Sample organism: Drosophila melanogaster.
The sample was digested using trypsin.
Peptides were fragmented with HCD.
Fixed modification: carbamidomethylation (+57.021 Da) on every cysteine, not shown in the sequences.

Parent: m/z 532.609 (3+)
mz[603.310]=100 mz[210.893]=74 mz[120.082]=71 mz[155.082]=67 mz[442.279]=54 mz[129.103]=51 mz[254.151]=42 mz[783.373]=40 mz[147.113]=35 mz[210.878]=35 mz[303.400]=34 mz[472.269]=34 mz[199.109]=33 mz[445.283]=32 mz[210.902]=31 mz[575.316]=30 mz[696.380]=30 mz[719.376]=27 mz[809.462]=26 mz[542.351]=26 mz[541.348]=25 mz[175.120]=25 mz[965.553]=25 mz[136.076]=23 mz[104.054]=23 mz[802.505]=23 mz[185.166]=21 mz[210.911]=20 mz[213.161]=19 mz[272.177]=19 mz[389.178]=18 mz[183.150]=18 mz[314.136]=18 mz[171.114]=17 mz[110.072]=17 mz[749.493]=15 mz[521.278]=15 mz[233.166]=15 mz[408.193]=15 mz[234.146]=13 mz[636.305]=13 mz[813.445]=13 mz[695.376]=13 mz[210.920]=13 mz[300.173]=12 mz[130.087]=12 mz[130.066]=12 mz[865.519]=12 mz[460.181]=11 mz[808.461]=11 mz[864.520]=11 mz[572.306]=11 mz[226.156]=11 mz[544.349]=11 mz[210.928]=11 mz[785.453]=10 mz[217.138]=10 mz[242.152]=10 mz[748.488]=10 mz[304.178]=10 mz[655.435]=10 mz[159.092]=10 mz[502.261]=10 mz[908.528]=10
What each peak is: 147.113 -> y1 | 521.278 -> y4 | 636.305 -> y5 | 783.373 -> y6 | 304.178 -> b2 | 472.269 -> b4 | 603.310 -> b5 | 813.445 -> b7 | 129.103 -> y1-H2O | 130.087 -> y1-NH3 | 572.306 -> y5-CH4SO | 719.376 -> y6-CH4SO | 575.316 -> a5 | 785.453 -> a7 | 104.054 -> imm. M | 120.082 -> imm. F
Peptide: FRPAMPLFDNM(+15.99)IK, probability 0.99
Modified residues: oxidation on M11
Chemical formula: C73H114N18O18S2
Calculated mass: 1594.8000 Da
Explained intensity: 33%
Bonds covered: 7 of 12
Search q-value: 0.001
Protein: Isochorismatase domain-containing protein 1 (Dmel\CG3663, Q9W127)
Measured neutral mass: 1594.805 Da
Order not fixed by the main ion series: F1-R2, P3-A4, P6-L7, N10-I12